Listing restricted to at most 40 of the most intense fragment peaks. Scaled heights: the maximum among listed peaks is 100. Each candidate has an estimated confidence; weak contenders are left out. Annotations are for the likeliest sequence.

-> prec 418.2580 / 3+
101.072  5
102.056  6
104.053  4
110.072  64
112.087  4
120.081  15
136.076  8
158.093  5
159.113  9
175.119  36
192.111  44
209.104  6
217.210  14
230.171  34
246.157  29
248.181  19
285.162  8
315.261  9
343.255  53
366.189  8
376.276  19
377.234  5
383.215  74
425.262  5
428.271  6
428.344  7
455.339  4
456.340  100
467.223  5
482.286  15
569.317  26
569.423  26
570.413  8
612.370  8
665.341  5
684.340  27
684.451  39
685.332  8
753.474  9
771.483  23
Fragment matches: 456.34 (b2) | 383.22 (y3) | 110.07 (immonium H) | 343.26 (b1) | 192.11 (y3²⁺) | 684.45 (b4) | 175.12 (y1) | 230.17 (tag ion) | 246.16 (y2) | 684.34 (y6) | 569.32 (y5) | 569.42 (b3) | 771.48 (b5) | 482.29 (y4) | 753.47 (b5-H2O) | 315.26 (a1) | 366.19 (y3-NH3) | 285.16 (y5²⁺) | 428.34 (a2) | 209.10 (HA internal) | 158.09 (y1-NH3) | 112.09 (immonium R-NH3)
Best match: [TMT6plex]-LLIDSVHAR
Certainty: near certain, 99%
Chemical formula: C53[13C]4H98N15[15N]O15
Theoretical neutral mass: 1251.7502 Da
Mass error: +1.6 ppm
Share of listed intensity explained: 81%
Backbone bonds with an ion: 8 of 8
Observed mass: 1251.752 Da
Residues whose order the peaks leave open: none

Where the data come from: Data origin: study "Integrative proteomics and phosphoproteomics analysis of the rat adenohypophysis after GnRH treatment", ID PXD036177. Origin (species): Rattus norvegicus. Sample details: material: adenohypophysis; multiplexed conditions: negative control and GnRH (gonadorelin) treated. The proteins were cleaved with trypsin. Tandem mass spectra were obtained on Q Exactive HF by means of HCD fragmentation.